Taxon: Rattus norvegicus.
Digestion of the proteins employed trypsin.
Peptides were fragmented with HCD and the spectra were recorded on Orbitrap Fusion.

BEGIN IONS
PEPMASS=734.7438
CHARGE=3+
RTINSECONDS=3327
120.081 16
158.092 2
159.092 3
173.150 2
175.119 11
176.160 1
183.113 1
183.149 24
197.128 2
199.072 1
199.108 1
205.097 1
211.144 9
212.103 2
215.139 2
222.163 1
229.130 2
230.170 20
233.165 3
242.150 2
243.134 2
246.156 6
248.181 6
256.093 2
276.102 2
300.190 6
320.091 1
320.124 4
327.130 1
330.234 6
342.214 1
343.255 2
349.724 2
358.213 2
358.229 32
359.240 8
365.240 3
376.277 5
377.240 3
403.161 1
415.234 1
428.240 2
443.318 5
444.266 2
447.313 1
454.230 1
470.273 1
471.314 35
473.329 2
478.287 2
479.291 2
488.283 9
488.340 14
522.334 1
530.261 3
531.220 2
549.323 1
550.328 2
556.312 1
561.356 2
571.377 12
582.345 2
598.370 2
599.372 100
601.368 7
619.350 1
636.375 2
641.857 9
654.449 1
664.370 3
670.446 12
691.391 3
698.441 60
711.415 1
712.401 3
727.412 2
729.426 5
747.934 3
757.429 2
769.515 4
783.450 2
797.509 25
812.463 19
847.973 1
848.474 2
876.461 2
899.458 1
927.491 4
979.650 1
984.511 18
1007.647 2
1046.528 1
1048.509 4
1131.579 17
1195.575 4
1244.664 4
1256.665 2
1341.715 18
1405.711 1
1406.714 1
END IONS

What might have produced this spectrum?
{"(tmt)-QLQVVPLFGDM(ox)QIELAR": "confident"}

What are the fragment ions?
mz,ion
175.119,y1
246.156,y2
359.240,y3
488.283,y4
601.368,y5
729.426,y6
876.461,y7
1048.509,y9
1195.575,y10
1405.711,y12
358.229,b1
471.314,b2
599.372,b3
698.441,b4
797.509,b5
1007.647,b7
158.092,y1-NH3
229.130,y2-NH3
342.214,y3-NH3
470.273,y4-H2O
711.415,y6-H2O
712.401,y6-NH3
812.463,y7-CH4SO
927.491,y8-CH4SO
984.511,y9-CH4SO
1131.579,y10-CH4SO
1244.664,y11-CH4SO
1341.715,y12-CH4SO
582.345,b3-NH3
330.234,a1
443.318,a2
571.377,a3
670.446,a4
769.515,a5
979.650,a7
183.149,int. PL-CO
197.128,int. VP
205.097,int. FG
211.144,int. PL
215.139,int. IE-CO
242.150,int. LQ
243.134,int. IE
276.102,int. M(ox)Q
320.091,int. GDM(ox)
320.124,int. FGD
358.213,int. PLF
415.234,int. PLFG
530.261,int. PLFGD
120.081,F immonium
230.170,whole tag
1406.714,y12 13C

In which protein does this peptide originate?
Cytoplasmic FMR1-interacting protein (Cyfip2, A0A0G2JT63), residues 301 to 317; it is shared, with other genes numbering 1.

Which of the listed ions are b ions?
b1, b2, b3, b4, b5 and b7.

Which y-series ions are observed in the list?
y1, y2, y3, y4, y5, y6, y7, y9, y10 and y12.